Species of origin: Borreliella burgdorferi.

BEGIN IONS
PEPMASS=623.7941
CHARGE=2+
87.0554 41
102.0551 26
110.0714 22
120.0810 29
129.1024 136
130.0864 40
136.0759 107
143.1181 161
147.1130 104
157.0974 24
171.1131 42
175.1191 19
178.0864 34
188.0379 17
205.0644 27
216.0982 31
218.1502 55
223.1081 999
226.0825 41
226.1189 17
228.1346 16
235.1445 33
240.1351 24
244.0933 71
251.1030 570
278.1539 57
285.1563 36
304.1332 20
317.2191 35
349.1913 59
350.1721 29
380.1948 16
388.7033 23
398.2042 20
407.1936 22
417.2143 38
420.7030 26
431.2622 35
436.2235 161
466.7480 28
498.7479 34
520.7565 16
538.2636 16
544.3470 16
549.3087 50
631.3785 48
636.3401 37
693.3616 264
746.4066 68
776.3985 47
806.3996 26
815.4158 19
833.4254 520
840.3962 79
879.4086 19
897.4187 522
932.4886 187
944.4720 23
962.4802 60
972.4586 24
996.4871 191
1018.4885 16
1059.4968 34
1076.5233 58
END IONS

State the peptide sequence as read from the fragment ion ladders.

The precursor sits at m/z 623.7941 with charge 2+, so the neutral mass is 1245.574 Da.

We read the y series from the C-terminus, starting from water plus a proton (19.018):
y1 147.1130: +128.0952 = K
y2 278.1539: +131.0409 = M
y3 349.1913: +71.0374 = A
y4 436.2235: +87.0322 = S
y5 549.3087: +113.0852 = L/I
y6 636.3401: +87.0314 = S
y7 693.3616: +57.0215 = G
y8 840.3962: +147.0346 = M(+15.99)
y9 897.4187: +57.0225 = G
y10 996.4871: +99.0684 = V
Beyond the last y ion, up to the whole peptide (MH+): 250.09 = a gap that fits S + Y (order open)

b series | from N-terminus | start H+ (1.007):
b2 251.1030: +250.0957 = a gap that fits S + Y (order open)
b3 350.1721: +99.0691 = V
b4 407.1936: +57.0215 = G

Sequence with mass gaps: [250.0957]VGM(ox)GSLSAMK. L is written for L/I.

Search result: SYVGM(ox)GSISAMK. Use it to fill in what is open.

250.0957 = SY (calculated 250.095)
Calculated mass 1245.573 Da; observed 1245.574 Da.

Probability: 0.99
What each peak is:
- 223.11: a2
- 251.10: b2
- 897.42: y9
- 833.43: y9-CH4SO
- 693.36: y7
- 996.49: y10
- 932.49: y10-CH4SO
- 436.22: y4
- 129.10: y1-H2O
- 136.08: immonium Y
- 147.11: y1
- 840.40: y8
- 349.19: y3
- 278.15: y2
- 549.31: y5
- 776.40: y8-CH4SO
- 130.09: y1-NH3
- 636.34: y6
- 498.75: y10++
- 350.17: b3
- 466.75: y10-CH4SO++
- 205.06: int. GM(ox)
- 420.70: y8++
- 157.10: int. VG
- 388.70: y8-CH4SO++
- 407.19: b4
- 304.13: int. VGM(ox)
- 879.41: y9-H2O